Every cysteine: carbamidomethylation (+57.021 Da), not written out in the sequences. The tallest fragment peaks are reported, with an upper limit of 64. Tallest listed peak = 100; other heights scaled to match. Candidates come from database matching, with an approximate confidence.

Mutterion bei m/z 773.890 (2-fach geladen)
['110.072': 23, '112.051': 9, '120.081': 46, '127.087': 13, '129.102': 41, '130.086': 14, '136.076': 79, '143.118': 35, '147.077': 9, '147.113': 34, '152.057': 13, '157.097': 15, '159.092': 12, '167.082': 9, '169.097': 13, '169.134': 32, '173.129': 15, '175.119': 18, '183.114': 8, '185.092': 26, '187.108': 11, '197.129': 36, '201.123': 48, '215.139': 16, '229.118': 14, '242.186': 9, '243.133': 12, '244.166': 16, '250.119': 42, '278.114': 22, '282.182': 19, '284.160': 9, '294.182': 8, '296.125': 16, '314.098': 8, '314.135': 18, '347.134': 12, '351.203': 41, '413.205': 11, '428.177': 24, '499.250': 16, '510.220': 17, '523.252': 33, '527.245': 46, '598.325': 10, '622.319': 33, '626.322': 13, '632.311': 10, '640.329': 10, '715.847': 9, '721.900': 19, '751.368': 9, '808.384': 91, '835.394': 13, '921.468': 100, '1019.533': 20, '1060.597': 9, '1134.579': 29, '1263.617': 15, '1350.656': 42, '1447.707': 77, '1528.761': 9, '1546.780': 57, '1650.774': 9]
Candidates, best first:
* VPSENVLGEVGDGFK - 99%
Chemical formula: C68H107N17O24 | Calculated mass: 1545.7675 Da | Share of listed intensity explained: 67% | Cleavages seen: 13 of 14 | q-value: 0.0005 | Source protein: Very long-chain specific acyl-CoA dehydrogenase, mitochondrial (Acadvl, P50544) | Measured neutral mass: 1545.765 Da | Order taken from the database: G11-D12
Ion assignments: 147.113 y1; 294.182 y2; 351.203 y3; 523.252 y5; 622.319 y6; 751.368 y7; 808.384 y8; 921.468 y9; 1134.579 y11; 1263.617 y12; 632.311 y12++; 1350.656 y13; 1447.707 y14; 197.129 b2; 284.160 b3; 413.205 b4; 527.245 b5; 129.102 y1-H2O; 130.086 y1-NH3; 715.847 y14-NH3++; 510.220 b5-NH3; 169.134 a2; 499.250 a5; 1546.780 prec; 157.097 internal VG; 167.082 internal PS-H2O; 185.092 internal PS; 201.123 internal EV-CO; 229.118 internal EV; 296.125 internal PSE-H2O; 314.135 internal PSE; 428.177 internal PSEN; 640.329 internal PSENVL; 120.081 imm(F)

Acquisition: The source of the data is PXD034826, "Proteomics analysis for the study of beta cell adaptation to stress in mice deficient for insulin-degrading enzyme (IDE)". The sample was obtained from Mus musculus. Recorded for this sample: strain: NOD; material: pancreatic islets. The proteins underwent trypsin digestion. The mass spectrometer used for acquisition was timsTOF. Processing: isotope clusters collapsed and converted to charge 1; other peaks left as measured.